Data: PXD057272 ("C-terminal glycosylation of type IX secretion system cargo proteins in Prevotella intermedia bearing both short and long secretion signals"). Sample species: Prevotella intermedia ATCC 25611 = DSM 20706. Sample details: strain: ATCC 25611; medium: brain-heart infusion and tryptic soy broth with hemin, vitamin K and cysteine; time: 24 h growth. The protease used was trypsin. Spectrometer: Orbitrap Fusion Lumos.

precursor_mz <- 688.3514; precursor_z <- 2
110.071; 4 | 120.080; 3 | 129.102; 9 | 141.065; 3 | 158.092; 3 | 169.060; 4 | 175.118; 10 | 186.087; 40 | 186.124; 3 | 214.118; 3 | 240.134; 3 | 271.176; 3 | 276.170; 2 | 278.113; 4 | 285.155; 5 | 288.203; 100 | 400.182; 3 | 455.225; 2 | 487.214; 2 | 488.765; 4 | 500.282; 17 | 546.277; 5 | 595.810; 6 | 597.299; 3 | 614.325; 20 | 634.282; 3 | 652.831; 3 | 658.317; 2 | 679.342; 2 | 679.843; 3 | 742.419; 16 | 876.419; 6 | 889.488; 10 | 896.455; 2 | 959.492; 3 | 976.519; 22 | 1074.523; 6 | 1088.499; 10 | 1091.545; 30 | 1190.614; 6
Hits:
#1 ANVDSFKNPDIR (99%)
Modifications: none; Formula: C59H94N18O20; Error: -0.7 ppm; Measured neutral mass: 1374.688 Da; Termini: one end was not made by the enzyme; Order not fixed by the main ion series: P9-D10
Labelled peaks: y1 at 175.118; y2 at 288.203; y4 at 500.282; y5 at 614.325; y6 at 742.419; y7 at 889.488; y8 at 976.519; y8 2+ at 488.765; y9 at 1091.545; y9 2+ at 546.277; y10 at 1190.614; y10 2+ at 595.810; y11 2+ at 652.831; b2 at 186.087; b3 at 285.155; b4 at 400.182; b5 at 487.214; b6 at 634.282; b8 at 876.419; b10 at 1088.499; y2-NH3 at 271.176; y5-NH3 at 597.299; y8-NH3 at 959.492; y9-NH3 at 1074.523; b2-NH3 at 169.060; a2 at 158.092; prec-H2O 2+ at 679.342; prec-NH3 2+ at 679.843; internal NV-CO at 186.124; internal NV at 214.118; internal FK at 276.170; internal KNPD at 455.225; imm. F at 120.080